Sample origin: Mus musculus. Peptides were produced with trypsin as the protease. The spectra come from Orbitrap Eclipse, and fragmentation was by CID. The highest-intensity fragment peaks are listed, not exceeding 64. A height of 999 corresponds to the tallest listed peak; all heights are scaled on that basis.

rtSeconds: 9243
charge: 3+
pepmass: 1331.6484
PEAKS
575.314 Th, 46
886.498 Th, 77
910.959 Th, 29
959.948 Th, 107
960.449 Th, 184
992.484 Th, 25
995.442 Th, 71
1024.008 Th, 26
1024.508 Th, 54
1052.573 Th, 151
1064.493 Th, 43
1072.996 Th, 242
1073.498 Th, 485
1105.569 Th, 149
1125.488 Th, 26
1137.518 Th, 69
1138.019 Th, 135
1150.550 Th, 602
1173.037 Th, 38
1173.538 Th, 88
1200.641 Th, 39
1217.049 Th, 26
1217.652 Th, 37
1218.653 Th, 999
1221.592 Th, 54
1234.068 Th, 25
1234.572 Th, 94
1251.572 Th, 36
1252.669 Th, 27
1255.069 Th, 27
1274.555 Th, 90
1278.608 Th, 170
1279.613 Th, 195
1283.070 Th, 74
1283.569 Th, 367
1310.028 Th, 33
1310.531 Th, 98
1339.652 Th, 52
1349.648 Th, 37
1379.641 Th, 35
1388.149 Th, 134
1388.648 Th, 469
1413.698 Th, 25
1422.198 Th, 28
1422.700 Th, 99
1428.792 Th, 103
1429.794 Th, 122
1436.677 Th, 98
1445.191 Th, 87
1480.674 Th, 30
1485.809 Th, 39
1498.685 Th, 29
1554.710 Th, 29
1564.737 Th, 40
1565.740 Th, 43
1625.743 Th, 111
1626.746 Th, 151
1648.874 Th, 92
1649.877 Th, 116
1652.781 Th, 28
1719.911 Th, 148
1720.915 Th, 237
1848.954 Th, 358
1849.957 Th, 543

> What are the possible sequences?
[TMTpro]-EGSLGDELLPLGYAEPEPQEGASAGAPS[Phospho]PTLELASR
Confidence in the match: 0.98

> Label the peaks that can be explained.
m/z 575.314: y5
m/z 886.498: y8
m/z 1150.550: y10
m/z 1221.592: y11
m/z 1278.608: y12
m/z 1349.648: y13
m/z 1436.677: y14
m/z 1564.737: y16
m/z 959.948: y19 2+
m/z 1072.996: y21 2+
m/z 1137.518: y22 2+
m/z 1173.037: y23 2+
m/z 1283.070: y25 2+
m/z 1388.149: y27 2+
m/z 1565.740: y30 2+
m/z 992.484: b7
m/z 1105.569: b8
m/z 1218.653: b9
m/z 1428.792: b11
m/z 1485.809: b12
m/z 1648.874: b13
m/z 1719.911: b14
m/z 1848.954: b15
m/z 1052.573: y10-H3PO4
m/z 910.959: y19-H3PO4 2+
m/z 1024.008: y21-H3PO4 2+
m/z 1064.493: y21-NH3 2+
m/z 1274.555: y25-NH3 2+
m/z 1379.641: y27-NH3 2+
m/z 1200.641: b9-H2O
m/z 960.449: y19 2+ 13C
m/z 1024.508: y21-H3PO4 2+ 13C
m/z 1073.498: y21 2+ 13C
m/z 1138.019: y22 2+ 13C
m/z 1173.538: y23 2+ 13C
m/z 1279.613: y12 13C
m/z 1429.794: b11 13C
m/z 1649.877: b13 13C
m/z 1720.915: b14 13C
m/z 1849.957: b15 13C

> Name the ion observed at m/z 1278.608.
The peak at m/z 1278.608 is the ion y12, which here means the last 12 residues (GAPSPTLELASR), charge 1+.

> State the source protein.
BTB/POZ domain-containing protein KCTD12 (Kctd12, Q6WVG3), residues 151 to 186.

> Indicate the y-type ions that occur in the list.
y5, y8, y10, y11, y12, y13, y14, y16, y19, y21, y22, y23, y25, y27 and y30.